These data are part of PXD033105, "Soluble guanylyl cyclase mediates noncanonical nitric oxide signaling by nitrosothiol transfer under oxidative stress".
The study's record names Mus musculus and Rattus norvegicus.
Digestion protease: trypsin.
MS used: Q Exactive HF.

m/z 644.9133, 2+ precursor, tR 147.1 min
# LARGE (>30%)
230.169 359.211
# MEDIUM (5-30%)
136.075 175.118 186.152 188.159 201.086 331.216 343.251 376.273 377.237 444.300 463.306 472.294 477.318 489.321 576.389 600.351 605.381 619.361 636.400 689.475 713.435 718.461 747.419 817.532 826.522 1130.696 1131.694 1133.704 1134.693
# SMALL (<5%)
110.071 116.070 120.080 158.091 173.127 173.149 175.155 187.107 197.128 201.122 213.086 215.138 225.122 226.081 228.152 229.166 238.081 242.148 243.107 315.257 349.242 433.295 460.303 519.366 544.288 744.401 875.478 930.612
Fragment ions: 376.273 y1 | 463.306 y2 | 576.389 y3 | 689.475 y4 | 817.532 y5 | 930.612 y6 | 359.211 b1 | 472.294 b2 | 600.351 b3 | 713.435 b4 | 826.522 b5 | 331.216 a1 | 444.300 a2 | 636.400 p-17^2 | 230.169 tag ion
Candidate sequences: {"(+229.16)-ELQLLSK(+229.16)": 0.99}
Modifications: a TMT 6/10/11-plex tag on the N-terminus and a TMT 6/10/11-plex tag on K7
Theoretical neutral mass: 1287.8168 Da
Precursor error: -3.7 ppm
Intensity explained: 53%
Backbone bonds with an ion: 6 of 6
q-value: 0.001
Precursor neutral mass: 1287.812 Da
Probable second peptide in the scan: (+229.16)-FLEQQNQVLQTK(+229.16), charge 3, m/z 645.37; its peaks: 477.318 y2 | 605.381 y3 | 619.361 b3 | 718.461 y4 | 747.419 b4 | 875.478 b5